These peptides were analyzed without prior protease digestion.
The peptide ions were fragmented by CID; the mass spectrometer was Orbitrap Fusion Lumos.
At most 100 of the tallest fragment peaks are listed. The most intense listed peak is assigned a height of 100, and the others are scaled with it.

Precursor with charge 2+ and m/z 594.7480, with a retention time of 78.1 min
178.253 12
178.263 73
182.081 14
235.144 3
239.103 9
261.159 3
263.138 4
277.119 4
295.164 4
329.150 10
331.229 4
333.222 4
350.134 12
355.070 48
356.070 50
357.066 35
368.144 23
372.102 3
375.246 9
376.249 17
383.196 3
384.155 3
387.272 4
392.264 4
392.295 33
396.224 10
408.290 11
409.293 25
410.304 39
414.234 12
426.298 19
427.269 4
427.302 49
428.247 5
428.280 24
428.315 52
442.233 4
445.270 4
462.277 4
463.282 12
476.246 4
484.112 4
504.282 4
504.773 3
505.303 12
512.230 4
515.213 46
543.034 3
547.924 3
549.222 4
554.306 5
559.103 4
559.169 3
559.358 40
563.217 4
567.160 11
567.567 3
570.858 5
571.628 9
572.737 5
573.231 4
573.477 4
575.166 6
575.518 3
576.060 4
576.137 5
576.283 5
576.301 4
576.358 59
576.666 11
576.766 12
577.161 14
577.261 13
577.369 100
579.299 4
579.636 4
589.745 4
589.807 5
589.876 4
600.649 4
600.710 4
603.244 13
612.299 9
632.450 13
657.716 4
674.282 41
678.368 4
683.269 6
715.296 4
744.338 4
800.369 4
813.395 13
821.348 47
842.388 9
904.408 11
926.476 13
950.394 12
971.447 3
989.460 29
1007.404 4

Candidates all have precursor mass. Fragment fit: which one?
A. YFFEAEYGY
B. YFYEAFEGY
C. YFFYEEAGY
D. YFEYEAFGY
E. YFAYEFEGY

Select B (YFYEAFEGY). For the b and y ions, the match counts are 4 for A, 10 for B, 4 for C, 5 for D and 8 for E.

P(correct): 99%
Labelled peaks: 182.081: y(1)+, 239.103: y(2)+, 368.144: y(3)+, 515.213: y(4)+, 715.296: y(6)+, 603.244: b(4)+, 674.282: b(5)+, 821.348: b(6)+, 950.394: b(7)+, 1007.404: b(8)+, 350.134: y(3)-H2O+